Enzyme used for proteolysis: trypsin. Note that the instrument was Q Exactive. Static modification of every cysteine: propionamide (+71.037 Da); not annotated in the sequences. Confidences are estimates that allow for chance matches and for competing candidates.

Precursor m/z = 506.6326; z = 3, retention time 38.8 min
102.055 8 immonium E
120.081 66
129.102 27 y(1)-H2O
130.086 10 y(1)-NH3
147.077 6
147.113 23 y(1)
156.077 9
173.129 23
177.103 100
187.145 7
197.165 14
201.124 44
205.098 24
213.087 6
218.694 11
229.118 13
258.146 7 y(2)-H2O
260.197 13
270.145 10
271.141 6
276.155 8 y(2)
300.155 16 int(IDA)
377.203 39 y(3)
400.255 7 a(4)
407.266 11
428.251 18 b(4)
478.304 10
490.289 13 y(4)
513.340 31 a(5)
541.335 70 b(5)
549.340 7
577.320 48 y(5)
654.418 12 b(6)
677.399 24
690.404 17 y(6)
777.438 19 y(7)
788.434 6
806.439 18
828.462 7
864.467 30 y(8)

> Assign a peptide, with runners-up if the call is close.
KIDAIISSLSITEK
Posterior probability: 99%
Lower-ranked matches: n/a
Looks chimeric with: GFEGAAAFLK, charge 2, m/z 505.77; its peaks: b(2) 205.098, y(2) 260.197, y(3) 407.266, y(4) 478.304, y(5) 549.340, y(7) 677.399, y(8) 806.439